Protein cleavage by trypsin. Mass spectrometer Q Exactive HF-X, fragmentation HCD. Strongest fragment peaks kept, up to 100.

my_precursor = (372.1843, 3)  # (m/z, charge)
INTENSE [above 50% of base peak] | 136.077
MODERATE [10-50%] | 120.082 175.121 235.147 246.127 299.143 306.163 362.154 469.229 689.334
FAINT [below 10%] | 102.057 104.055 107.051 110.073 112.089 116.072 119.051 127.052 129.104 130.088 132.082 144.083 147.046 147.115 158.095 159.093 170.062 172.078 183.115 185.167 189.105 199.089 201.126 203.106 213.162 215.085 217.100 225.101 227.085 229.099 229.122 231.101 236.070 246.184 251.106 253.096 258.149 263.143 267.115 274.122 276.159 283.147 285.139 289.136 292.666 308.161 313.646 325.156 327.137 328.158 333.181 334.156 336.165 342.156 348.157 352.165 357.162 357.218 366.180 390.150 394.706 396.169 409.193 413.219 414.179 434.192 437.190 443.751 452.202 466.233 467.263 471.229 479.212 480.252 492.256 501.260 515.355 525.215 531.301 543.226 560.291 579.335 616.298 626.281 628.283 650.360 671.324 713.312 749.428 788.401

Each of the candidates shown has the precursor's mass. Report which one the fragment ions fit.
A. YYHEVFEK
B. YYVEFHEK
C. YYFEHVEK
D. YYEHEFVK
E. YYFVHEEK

The peptide is YYVEFHEK (B).

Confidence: very strong, 99%
Peak labels: 147.115 (y1 +K) | 276.159 (y2 +E) | 413.219 (y3 +H) | 560.291 (y4 +F) | 689.334 (y5 +E) | 788.401 (y6 +V) | 394.706 (y6²⁺) | 327.137 (b2 +YY) | 129.104 (y1-H2O) | 130.088 (y1-NH3) | 258.149 (y2-H2O) | 671.324 (y5-H2O) | 336.165 (y5-H2O²⁺) | 299.143 (a2) | 366.180 (prec-H2O³⁺) | 396.169 (int(EFH-H2O)) | 414.179 (int(EFH)) | 543.226 (int(EFHE)) | 102.057 (imm E) | 110.073 (imm H) | 120.082 (imm F) | 136.077 (imm Y)